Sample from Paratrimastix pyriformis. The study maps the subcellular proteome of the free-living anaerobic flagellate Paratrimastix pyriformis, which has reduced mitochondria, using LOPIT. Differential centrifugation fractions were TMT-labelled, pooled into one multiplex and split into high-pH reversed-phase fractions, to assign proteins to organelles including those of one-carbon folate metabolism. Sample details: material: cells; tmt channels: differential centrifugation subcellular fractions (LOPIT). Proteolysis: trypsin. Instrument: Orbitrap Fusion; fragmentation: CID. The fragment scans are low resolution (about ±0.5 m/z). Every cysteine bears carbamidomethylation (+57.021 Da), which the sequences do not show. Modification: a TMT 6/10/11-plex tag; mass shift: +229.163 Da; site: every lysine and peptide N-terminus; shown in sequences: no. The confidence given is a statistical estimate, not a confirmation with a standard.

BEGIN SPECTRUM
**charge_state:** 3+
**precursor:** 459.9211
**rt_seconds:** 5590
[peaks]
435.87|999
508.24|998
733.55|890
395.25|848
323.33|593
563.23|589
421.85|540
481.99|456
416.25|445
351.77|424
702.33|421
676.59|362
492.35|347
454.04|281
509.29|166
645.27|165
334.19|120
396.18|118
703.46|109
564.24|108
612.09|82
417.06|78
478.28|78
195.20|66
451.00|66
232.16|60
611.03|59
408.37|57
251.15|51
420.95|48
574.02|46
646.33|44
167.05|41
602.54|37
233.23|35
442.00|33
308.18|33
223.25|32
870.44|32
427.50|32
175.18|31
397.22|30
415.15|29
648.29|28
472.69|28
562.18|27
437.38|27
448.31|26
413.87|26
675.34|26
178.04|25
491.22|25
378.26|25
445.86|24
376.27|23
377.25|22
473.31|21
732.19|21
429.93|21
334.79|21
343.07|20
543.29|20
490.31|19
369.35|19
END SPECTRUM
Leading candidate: ADFIGHLYGR
Est. probability: 99%
Lower-ranked matches: none close
Mods: only the fixed ones
Chemical formula: C61[13C]4H97N16[15N]O16
Theoretical neutral mass: 1376.7404 Da
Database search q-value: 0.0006
Protein match: Lupus brain antigen (PAPYR_5021, A0ABQ8UKL9)
Species: Paratrimastix pyriformis
Precursor neutral mass: 1376.741 Da
Interpreted peaks: 175.18 = y1, 232.16 = y2, 323.33 = y5^2, 351.77 = y6^2, 395.25 = y3, 396.18 = y3+i, 408.37 = y7^2, 416.25 = b2, 417.06 = b2+i, 435.87 = b6^2, 454.04 = parent-18^3, 481.99 = y8^2, 490.31 = y4-18, 492.35 = b7^2, 508.24 = y4, 509.29 = y4+i, 563.23 = b3, 564.24 = b3+i, 645.27 = y5, 646.33 = y5+i, 676.59 = b4, 702.33 = y6, 703.46 = y6+i, 733.55 = b5, 870.44 = b6